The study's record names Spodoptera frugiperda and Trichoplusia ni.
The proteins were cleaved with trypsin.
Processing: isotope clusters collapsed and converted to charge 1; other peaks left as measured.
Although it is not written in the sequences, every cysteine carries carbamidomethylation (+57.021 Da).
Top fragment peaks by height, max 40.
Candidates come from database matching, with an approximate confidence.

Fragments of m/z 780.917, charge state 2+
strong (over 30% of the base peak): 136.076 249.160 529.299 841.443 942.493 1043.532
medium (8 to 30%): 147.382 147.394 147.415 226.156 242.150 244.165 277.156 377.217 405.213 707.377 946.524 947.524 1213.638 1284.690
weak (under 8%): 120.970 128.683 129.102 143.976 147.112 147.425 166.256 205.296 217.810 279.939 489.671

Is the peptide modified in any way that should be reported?
Modifications to report: none.

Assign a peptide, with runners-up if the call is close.
YLAGITTPSQPSTPK
Chance of being right: 0.99
Also possible: none close

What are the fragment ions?
129.102	y1-H2O
136.076	Imm-Y
147.112	y1
226.156	y2-H2O
242.150	LAG internal
244.165	y2
249.160	a2
277.156	b2
377.217	a4
405.213	b4
529.299	y5
841.443	y8
942.493	y9
1043.532	y10
1213.638	y12
1284.690	y13

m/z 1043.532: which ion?
The ion y10 accounts for m/z 1043.532: the last 10 residues (TTPSQPSTPK), charge 1+.